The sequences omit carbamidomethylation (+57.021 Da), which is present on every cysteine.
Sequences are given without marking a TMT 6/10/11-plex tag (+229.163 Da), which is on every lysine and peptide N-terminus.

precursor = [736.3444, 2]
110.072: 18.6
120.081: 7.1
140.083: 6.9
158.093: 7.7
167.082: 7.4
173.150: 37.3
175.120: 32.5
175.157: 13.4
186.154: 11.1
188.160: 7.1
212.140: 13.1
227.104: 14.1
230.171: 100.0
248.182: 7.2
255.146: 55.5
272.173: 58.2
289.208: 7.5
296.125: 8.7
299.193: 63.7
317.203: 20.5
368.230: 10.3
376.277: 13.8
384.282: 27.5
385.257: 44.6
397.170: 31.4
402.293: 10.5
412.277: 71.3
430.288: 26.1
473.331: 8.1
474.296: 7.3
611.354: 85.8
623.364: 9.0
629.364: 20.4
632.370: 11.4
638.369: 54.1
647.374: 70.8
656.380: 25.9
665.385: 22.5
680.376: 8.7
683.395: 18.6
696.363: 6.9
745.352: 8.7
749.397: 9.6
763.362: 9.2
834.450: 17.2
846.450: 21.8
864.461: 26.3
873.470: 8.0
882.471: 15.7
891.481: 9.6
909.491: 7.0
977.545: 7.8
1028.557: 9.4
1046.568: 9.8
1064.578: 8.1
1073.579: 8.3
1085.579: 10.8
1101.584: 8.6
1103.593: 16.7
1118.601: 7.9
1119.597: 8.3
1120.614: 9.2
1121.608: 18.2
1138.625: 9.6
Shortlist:
#1 S(ph)LPSS(ph)PELPR (confidence 90%)
#2 S(ph)LPS(ph)SPELPR (confidence 5%)
Same sequence; the site is what is uncertain.
Elemental formula: C55[13C]4H101N14[15N]O24P2
Precursor mass error: +1.3 ppm
Bond coverage: 5 of 9
Protein match: Dual specificity testis-specific protein kinase 1 (Tesk1, O70146)
Organism: Mus musculus
Order not fixed by the main ion series: L2-S5, P6-E7
Fragment annotation, assuming the first:
- y1, 175.120
- y2, 272.173
- y3, 385.257
- y5, 611.354
- b1, 397.170
- y1-NH3, 158.093
- y2-NH3, 255.146
- y3-NH3, 368.230
- y6-H3PO4, 680.376
- y8-H3PO4, 864.461
- y9-H3PO4, 977.545
- b2-H3PO4, 412.277
- b5-H3PO4, 763.362
- intact tag, 230.171

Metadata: Species: Mus musculus. Sample details: strain: C57BL/6J; material: pancreatic islets.